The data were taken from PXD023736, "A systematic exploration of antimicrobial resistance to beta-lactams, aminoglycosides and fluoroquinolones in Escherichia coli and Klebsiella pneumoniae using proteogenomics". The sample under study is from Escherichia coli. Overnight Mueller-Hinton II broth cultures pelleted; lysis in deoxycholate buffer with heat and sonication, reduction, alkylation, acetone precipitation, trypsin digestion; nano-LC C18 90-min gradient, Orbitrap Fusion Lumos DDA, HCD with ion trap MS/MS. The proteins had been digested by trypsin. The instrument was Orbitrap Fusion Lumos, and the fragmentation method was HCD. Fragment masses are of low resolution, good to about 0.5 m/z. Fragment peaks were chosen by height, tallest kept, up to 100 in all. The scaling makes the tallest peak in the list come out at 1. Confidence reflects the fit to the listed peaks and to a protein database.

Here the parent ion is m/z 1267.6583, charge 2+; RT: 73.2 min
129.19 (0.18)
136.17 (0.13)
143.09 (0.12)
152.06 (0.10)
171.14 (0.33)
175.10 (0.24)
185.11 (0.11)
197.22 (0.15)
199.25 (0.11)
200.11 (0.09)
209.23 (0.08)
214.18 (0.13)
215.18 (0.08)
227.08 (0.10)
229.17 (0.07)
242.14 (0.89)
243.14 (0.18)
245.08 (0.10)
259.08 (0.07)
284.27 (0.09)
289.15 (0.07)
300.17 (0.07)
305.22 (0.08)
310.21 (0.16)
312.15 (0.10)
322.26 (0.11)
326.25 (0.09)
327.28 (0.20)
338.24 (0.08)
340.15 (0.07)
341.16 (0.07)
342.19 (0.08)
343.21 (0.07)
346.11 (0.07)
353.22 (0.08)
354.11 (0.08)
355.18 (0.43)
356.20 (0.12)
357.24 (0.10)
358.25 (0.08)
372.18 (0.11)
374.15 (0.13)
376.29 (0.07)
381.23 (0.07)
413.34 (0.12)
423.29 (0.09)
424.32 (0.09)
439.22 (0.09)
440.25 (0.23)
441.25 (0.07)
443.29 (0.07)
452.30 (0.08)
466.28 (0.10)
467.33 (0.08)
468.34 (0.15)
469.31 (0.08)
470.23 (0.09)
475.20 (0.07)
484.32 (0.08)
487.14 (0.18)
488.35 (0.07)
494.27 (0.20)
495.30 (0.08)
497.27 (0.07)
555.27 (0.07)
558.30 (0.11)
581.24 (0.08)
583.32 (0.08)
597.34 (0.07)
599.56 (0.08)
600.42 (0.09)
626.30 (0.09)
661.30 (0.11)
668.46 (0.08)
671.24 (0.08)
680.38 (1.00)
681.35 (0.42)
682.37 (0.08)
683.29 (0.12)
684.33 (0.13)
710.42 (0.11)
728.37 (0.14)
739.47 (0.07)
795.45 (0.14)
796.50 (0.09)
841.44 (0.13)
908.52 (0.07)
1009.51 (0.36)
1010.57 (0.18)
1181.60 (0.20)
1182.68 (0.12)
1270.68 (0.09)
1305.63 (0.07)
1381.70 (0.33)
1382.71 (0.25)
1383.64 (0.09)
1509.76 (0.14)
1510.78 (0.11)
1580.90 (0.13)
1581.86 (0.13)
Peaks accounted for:
175.10  y1+
322.26  y2+
494.27  y4+
680.38  y6+
795.45  y7+
908.52  y8+
1009.51  y9+
1181.60  y11+
1381.70  y13+
1509.76  y14+
1580.90  y15+
171.14  b2+
242.14  b3+
355.18  b4+
468.34  b5+
583.32  b6+
841.44  b8+
305.22  y2-NH3+
376.29  y3-NH3+
338.24  b4-NH3+
143.09  a2+
214.18  a3+
327.28  a4+
440.25  a5+
555.27  a6+
684.33  a7+
356.20  b4+ iso1
495.30  y4+ iso1
681.35  y6+ iso1
796.50  y7+ iso1
1010.57  y9+ iso1
1182.68  y11+ iso1
1382.71  y13+ iso1
1510.78  y14+ iso1
1581.86  y15+ iso1
Interpretation: GLALLDEELAKLSGDTLDGETAFR (confident, 99%)
Theoretical neutral mass: 2533.2912 Da; Precursor error: +4.3 ppm; Matched intensity: 55%; Backbone bonds with an ion: 17 of 23; Protein: Alanine--tRNA ligase (alaS, Q8X3W8); Location: 374-397; Taxon: Escherichia coli